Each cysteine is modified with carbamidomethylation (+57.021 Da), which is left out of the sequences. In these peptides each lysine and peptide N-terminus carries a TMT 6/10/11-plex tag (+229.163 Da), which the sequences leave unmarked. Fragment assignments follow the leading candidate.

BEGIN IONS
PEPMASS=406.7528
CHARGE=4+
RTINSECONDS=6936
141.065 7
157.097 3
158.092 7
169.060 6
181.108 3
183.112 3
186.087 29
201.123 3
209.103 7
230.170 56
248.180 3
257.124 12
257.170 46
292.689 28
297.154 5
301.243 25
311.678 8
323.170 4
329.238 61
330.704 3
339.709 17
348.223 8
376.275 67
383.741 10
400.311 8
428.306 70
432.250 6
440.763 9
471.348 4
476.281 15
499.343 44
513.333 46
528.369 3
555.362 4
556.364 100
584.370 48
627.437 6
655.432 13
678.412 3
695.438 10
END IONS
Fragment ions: nothing assigned
Proposed sequence: not identified

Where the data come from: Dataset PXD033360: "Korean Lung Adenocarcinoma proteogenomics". The origin of the sample is Homo sapiens. Proteins were subjected to digestion with trypsin. The peptide ions were fragmented by HCD; the mass spectrometer was Q Exactive.